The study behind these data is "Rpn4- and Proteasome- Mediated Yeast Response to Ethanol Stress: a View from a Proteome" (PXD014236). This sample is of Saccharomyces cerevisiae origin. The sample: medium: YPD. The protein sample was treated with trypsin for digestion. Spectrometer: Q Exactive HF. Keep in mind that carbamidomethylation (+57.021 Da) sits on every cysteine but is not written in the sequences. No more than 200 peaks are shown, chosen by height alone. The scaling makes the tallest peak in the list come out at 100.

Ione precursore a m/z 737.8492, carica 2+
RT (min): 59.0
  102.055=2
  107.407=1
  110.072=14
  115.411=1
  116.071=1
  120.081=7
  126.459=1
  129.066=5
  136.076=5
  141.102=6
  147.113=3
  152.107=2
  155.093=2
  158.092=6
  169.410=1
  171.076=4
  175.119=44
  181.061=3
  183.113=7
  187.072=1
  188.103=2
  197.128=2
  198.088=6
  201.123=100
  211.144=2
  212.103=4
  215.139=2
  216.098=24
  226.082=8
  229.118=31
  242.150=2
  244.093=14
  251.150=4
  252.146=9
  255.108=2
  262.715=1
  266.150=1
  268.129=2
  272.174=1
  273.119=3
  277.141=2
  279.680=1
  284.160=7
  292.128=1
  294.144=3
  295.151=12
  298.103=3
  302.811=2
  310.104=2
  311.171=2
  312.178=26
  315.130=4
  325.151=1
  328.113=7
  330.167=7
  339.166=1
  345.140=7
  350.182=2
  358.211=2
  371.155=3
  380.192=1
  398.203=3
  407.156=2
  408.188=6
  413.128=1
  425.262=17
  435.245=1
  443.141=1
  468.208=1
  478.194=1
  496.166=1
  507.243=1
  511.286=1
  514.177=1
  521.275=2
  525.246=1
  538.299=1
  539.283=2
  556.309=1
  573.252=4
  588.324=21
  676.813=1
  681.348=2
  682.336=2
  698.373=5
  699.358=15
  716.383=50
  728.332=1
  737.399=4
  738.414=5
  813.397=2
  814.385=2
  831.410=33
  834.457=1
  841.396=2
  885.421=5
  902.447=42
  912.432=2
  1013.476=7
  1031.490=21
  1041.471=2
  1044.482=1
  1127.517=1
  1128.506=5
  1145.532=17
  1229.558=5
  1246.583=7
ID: DLTNEADQYLHR (prob. 99%)
PTMs: none
Theoretical neutral mass: 1473.6848 Da
Mass error: -0.7 ppm
Explained intensity: 78%
Bonds covered: 10 of 11
Source protein: ATP-dependent RNA helicase SUB2 (SUB2, Q07478)
Observed mass: 1473.684 Da
Specificity: one end was not made by the enzyme
Peak identities: imm. E (102.055); imm. H (110.072); imm. Y (136.076); y1-NH3 (158.092); y1 (175.119); internal-AD (187.072); internal-TN-CO (188.103); internal-LT-H2O (197.128); internal-TN-H2O (198.088); a2 (201.123); internal-LT (215.139); internal-TN (216.098); internal-NE-H2O (226.082); b2 (229.118); internal-NE (244.093); internal-LH (251.150); internal-QY (292.128); y2-NH3 (295.151); y2 (312.178); internal-NEA (315.130); b3 (330.167); internal-TNE (345.140); internal-DQY (407.156); y3 (425.262); internal-ADQY (478.194); y8-H2O^2 (507.243); b5 (573.252); y4 (588.324); y5-NH3 (699.358); y5 (716.383); y6-H2O (813.397); y6-NH3 (814.385); y6 (831.410); y7-NH3 (885.421); y7 (902.447); y8-H2O (1013.476); y8 (1031.490); y9-H2O (1127.517); y9-NH3 (1128.506); y9 (1145.532); y10-NH3 (1229.558); y10 (1246.583)